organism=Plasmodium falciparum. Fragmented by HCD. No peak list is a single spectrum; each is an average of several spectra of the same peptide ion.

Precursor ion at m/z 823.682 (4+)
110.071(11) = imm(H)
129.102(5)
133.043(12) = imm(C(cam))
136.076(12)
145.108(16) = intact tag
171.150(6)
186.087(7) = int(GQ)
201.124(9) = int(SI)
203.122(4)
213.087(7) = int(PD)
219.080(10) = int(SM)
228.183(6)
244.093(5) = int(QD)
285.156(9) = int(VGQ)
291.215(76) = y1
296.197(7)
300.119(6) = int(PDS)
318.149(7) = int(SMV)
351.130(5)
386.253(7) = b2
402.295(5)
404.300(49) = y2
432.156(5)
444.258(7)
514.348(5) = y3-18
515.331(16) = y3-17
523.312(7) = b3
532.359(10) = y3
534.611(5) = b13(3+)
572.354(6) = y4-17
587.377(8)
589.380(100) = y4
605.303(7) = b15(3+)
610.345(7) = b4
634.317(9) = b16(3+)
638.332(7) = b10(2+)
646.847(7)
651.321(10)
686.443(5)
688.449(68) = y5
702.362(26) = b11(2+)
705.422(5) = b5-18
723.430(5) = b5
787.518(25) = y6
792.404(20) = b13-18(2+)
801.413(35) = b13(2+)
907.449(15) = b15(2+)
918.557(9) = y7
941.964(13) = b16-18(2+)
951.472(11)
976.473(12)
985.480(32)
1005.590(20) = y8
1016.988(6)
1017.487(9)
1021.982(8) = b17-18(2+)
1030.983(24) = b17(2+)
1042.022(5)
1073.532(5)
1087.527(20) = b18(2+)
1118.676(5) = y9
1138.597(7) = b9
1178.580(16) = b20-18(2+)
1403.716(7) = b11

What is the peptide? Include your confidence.
#1 [iTRAQ4plex]-IQHSITAQDHQPTPDSC[Carbamidomethyl]IISMVVGQLK[iTRAQ4plex] (99%)

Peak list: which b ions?
b2, b3, b4, b5, b9, b10, b11, b13, b15, b16, b17 and b18.

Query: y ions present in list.
y1, y2, y3, y4, y5, y6, y7, y8 and y9.

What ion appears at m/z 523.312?
Ion: b3. m/z: 523.312. Corresponds to the first 3 residues (IQH), charge 1+.